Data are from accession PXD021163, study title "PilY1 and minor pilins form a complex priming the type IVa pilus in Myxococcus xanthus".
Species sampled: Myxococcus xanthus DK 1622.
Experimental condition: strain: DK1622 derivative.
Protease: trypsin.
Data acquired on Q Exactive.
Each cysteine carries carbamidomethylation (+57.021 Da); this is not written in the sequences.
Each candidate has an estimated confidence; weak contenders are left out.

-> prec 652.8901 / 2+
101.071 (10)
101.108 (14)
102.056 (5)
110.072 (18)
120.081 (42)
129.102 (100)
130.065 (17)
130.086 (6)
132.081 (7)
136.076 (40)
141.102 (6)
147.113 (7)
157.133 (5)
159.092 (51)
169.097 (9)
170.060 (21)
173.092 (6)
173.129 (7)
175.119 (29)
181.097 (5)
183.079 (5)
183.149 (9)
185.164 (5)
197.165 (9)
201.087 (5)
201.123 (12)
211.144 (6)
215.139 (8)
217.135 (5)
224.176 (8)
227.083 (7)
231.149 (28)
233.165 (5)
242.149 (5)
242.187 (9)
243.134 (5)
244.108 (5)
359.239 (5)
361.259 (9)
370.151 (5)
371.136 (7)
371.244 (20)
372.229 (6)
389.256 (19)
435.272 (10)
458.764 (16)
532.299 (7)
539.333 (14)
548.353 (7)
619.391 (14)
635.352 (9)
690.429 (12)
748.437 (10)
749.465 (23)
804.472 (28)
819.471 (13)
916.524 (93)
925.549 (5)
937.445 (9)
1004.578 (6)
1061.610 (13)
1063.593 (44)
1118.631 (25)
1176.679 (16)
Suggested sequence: KLFPALFELAR, probability 99%
Modifications: none
Formula: C64H101N15O14
Calculated mass: 1303.7652 Da
Mass error: +0.3 ppm
Share of listed intensity explained: 39%
Source protein: Glucose-6-phosphate 1-dehydrogenase (zwf, Q1DDQ9)
Position in protein: 43-53
What each peak is: 101.108 [a1+], 102.056 [immonium E], 120.081 [immonium F], 175.119 [y1+], 224.176 [b2-H2O+], 242.187 [b2+], 359.239 [y3+], 361.259 [a3+], 371.244 [b3-H2O+], 372.229 [b3-NH3+], 389.256 [b3+], 458.764 [y8++], 532.299 [y9++], 539.333 [b5-H2O+], 635.352 [y5+], 748.437 [y6+], 819.471 [y7+], 916.524 [y8+], 1063.593 [y9+], 1176.679 [y10+]
Another precursor seems to contribute: WGGSINAAIFLR, 2+, precursor 652.86. Ions: 244.108 [b2+], 435.272 [y3+], 548.353 [y4+], 619.391 [y5+], 690.429 [y6+], 804.472 [y7+], 1061.610 [y10+], 1118.631 [y11+]